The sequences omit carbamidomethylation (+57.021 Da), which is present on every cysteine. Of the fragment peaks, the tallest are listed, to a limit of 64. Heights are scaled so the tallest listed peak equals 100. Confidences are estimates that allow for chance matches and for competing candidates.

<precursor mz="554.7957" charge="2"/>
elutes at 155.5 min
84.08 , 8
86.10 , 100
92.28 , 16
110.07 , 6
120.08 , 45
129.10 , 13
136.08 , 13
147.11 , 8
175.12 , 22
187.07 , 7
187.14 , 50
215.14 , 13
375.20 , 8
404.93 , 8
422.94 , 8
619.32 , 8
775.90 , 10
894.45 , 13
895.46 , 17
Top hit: TLFQLMAER
Assignment confidence: fairly confident, 95%
Formula: C49H81N13O14S | Theoretical neutral mass: 1107.5747 Da | Mass error: +2.0 ppm | Bond coverage: 4 of 8 | From protein: UDP-N-acetylglucosamine diphosphorylase (THAPSDRAFT_36631, B8LBN3) | Protein positions: 43-51
Peak assignments: 175.12 -> y1 +R; 375.20 -> y3 +AE; 619.32 -> y5 +LM; 894.45 -> y7 +FQ; 215.14 -> b2 +TL; 187.14 -> a2; 86.10 -> Imm-L/I; 120.08 -> Imm-F

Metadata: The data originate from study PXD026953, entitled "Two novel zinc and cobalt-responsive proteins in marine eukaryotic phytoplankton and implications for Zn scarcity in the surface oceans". Sample details: organism: Thalassiosira pseudonana; strain: CCMP1335; material: whole cells; treatment: zinc added (no cobalt); time: log phase; medium: EDTA-buffered trace metal seawater medium. Enzyme used for proteolysis: trypsin. The mass spectrometer was Q Exactive.